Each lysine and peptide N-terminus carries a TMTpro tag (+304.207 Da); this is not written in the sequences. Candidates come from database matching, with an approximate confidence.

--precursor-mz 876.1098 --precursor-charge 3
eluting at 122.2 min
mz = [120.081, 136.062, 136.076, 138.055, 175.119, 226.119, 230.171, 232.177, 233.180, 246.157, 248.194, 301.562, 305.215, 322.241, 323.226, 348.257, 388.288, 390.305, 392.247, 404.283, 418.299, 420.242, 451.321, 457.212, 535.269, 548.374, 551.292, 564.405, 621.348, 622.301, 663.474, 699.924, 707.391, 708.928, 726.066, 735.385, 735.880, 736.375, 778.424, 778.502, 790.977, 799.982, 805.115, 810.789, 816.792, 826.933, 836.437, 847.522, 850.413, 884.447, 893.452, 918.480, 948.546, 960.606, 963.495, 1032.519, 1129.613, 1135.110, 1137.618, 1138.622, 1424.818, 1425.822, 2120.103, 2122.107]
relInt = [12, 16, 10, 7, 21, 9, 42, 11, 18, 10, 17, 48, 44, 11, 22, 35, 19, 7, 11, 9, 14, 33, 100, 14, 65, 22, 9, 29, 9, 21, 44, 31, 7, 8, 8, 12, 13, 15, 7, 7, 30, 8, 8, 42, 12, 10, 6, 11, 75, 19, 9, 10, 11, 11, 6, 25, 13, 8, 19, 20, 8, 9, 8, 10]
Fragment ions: internal-PQ = 226.12; tag ion = 305.22; a1 = 392.25; b1 = 420.24; y1 = 451.32; b2 = 535.27; y2 = 564.41; b3 = 622.30; y3 = 663.47; y10-H3PO4(2+) = 699.92; a4 = 707.39; b4 = 735.39; b11-H3PO4(2+) = 735.88; b11-H3PO4(2+) isotope = 736.38; y4 = 778.50; y5-H3PO4 = 847.52; b5 = 850.41; y6-H3PO4 = 960.61; b6 = 963.50; b7-H3PO4 = 1032.52
Suggested sequence: DDSLDLS[Phospho]PQGRLS[Phospho]DVLK
ID confidence: 0.99
Also possible: none found
Modified residues: phosphorylation on S7 and phosphorylation on S13
Molecular formula: C94[13C]14H184N24[15N]4O42P2
Monoisotopic mass: 2625.2949 Da
Matched intensity: 46%
Protein match: E3 ubiquitin-protein ligase TRIP12 (Trip12, G5E870)
Species: Mus musculus
Neutral mass: 2625.308 Da
Order not fixed by the main ion series: S7-S13

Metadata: organism=Mus musculus. Peptides were generated by digestion with trypsin. Which instrument and fragmentation? Q Exactive HF and HCD.